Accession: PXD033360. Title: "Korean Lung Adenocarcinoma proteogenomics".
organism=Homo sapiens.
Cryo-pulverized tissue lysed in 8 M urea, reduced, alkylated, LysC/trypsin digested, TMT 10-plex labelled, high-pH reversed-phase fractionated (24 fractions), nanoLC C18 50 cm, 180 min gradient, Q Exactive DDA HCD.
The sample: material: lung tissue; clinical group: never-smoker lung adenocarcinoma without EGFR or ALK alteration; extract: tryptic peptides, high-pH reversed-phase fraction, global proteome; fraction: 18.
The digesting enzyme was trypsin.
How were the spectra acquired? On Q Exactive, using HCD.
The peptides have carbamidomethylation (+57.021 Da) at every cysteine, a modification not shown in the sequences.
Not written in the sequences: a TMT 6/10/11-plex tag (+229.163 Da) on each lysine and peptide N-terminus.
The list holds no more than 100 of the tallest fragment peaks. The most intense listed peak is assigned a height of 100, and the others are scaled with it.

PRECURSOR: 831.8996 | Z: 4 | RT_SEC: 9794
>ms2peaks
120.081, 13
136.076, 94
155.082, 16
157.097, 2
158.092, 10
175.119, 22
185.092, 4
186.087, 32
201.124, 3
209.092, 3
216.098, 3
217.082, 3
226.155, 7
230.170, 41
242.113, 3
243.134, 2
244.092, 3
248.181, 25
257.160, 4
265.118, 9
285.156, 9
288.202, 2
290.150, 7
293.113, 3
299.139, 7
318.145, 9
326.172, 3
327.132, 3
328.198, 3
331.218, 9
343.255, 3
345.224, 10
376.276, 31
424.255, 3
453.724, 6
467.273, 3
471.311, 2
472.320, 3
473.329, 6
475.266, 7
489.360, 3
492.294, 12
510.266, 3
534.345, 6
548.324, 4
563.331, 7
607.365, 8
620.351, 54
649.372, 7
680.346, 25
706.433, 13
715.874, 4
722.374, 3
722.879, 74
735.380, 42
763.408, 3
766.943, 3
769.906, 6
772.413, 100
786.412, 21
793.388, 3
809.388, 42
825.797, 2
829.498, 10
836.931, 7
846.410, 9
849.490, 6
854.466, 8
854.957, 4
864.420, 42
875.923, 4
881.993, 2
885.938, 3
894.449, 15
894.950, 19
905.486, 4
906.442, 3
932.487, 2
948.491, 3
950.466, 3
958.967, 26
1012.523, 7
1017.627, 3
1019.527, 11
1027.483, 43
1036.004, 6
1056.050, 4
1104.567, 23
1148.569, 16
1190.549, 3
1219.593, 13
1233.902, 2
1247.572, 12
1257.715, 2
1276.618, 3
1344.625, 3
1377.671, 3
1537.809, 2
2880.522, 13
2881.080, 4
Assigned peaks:
y(1) +R 175.119
y(2) +I 288.202
y(3) +G 345.224
y(4) +F 492.294
y(5) +A 563.331
y(6) +G 620.351
y(7) +D 735.380
y(8) +E 864.420
y(9) +Y 1027.483
y(10) +Y 1190.549
y(11) +G 1247.572
y(12) +P 1344.625
b(1) +T 331.218
b(4) +FSD 680.346
b(5) +E 809.388
b(6) +P 906.442
b(7) +L 1019.527
b(8) +E 1148.569
b(10) +AG 1276.618
y(1)-NH3 158.092
y(3)-NH3 328.198
y(4)-NH3 475.266
y(8)-H2O 846.410
int. PG 155.082
int. VT 201.124
int. TD 217.082
int. LE 243.134
int. DGA 244.092
int. YE-CO 265.118
int. YE 293.113
int. YY-CO 299.139
int. PGY 318.145
int. YY 327.132
Imm-F 120.081
Imm-Y 136.076
tag ion 230.170
Suggested sequence: TFSDEPLEAGM(ox)IVTDEPGYYEDGAFGIR
Confidence: 80%
Alternatives: TFSDEPLEAGMIVTDEP(ox)GYYEDGAFGIR - 10%
Same sequence; the site is what is uncertain.
Protein's organism: Homo sapiens | Measured neutral mass: 3323.569 Da